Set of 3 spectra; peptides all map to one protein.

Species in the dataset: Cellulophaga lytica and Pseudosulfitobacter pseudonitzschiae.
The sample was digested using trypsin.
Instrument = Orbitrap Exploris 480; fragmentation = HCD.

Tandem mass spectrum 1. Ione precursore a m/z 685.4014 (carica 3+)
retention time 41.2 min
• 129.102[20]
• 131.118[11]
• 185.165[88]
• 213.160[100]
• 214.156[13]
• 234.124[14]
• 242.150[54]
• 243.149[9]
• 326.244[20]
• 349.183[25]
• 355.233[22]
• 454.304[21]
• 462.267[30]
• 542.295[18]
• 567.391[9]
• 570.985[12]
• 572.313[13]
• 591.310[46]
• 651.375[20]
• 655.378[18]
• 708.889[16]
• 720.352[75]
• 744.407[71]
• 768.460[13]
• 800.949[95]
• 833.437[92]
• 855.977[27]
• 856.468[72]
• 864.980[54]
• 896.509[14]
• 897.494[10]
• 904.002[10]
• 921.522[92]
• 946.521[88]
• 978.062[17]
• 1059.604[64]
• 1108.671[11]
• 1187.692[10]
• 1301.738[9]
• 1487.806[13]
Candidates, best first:
* VLLQIADNKLLLEELSSR (confidence 99%)
Peak labels: b2 (213.16); y14 2+ (800.95); y7 (833.44); y16 2+ (921.52); a2 (185.17); y8 (946.52); y6 (720.35); y15-NH3 2+ (856.47); y13 2+ (744.41); y9 (1059.60); internal LQ (242.15); y15 2+ (864.98); y5 (591.31); y4 (462.27); y15-H2O 2+ (855.98); y3 (349.18); internal LLQ (355.23); b4 (454.30); b3 (326.24); y11 2+ (651.38); y17 2+ (978.06); y12 2+ (708.89); internal LQ-CO (214.16); y13 (1487.81); b10 (1108.67); y10 (1187.69); y11 (1301.74); b5 (567.39)

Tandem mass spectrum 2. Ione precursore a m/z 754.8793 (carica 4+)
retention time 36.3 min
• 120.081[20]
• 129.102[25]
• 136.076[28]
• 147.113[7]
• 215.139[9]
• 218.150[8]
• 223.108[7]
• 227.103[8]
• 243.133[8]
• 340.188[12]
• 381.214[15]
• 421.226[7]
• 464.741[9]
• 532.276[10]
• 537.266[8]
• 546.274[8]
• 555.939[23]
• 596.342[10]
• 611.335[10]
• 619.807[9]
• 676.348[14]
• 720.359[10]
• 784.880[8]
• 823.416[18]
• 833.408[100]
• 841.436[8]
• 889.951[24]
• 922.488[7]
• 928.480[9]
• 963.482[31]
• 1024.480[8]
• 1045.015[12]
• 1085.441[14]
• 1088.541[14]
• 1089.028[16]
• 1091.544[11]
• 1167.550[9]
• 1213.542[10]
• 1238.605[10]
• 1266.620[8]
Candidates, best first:
* KAKPDATESYFLPELLKEDDDMVYAK (confidence 99%)
Peak labels: y14 2+ (833.41); y16 2+ (963.48); imm(Y) (136.08); y1-H2O (129.10); y15 2+ (889.95); y14 3+ (555.94); imm(F) (120.08); y3 (381.21); b12 2+ (676.35); y9 (1085.44); internal LPE (340.19); y17 2+ (1045.02); b10 (1091.54); y10 (1213.54); b11 (1238.61); y12 2+ (720.36); b9 2+ (464.74); b9 (928.48); b11 2+ (619.81); internal EL-CO (215.14); b10 2+ (546.27); y2 (218.15); internal PE (227.10); b8 (841.44); internal EL (243.13); b10-H2O 2+ (537.27); y13 2+ (784.88); y1 (147.11); b8 2+ (421.23)

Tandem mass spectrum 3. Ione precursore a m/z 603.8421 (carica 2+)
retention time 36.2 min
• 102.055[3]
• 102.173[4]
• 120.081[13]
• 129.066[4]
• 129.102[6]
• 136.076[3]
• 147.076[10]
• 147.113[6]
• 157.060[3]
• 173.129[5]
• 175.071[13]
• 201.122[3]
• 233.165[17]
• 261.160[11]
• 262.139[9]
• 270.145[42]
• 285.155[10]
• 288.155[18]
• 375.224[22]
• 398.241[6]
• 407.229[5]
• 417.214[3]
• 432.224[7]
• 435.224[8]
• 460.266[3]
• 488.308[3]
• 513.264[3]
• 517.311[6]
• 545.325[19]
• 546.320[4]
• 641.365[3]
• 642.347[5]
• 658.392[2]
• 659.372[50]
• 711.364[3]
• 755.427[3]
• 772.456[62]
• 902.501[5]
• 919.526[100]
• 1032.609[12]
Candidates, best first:
* SSIFINGILDK (confidence 99%)
Peak labels: y8 (919.53); y7 (772.46); y6 (659.37); b3-H2O (270.15); y3 (375.22); y5 (545.33); b3 (288.16); internal IF-CO (233.17); b2 (175.07); imm(F) (120.08); y9 (1032.61); internal IF (261.16); a2 (147.08); internal ING (285.16); y2 (262.14); b4 (435.22); internal FING (432.22); internal INGI (398.24); y1 (147.11); y1-H2O (129.10); y6-NH3 (642.35); a4 (407.23); internal SI-CO (173.13); y8-NH3 (902.50); y4 (488.31); b2-H2O (157.06); y8 2+ (460.27); internal SI (201.12); b4-H2O (417.21); y7-NH3 (755.43); y6-H2O (641.37)

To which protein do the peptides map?
NusB antitermination factor (Celly_0129, F0RG04, Cellulophaga lytica).

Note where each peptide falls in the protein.
VLLQIADNKLLLEELSSR (88-105), KAKPDATESYFLPELLKEDDDMVYAK (190-215), SSIFINGILDK (286-296).

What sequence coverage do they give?
The sequence coverage is 55 of 315 residues, equal to 17%.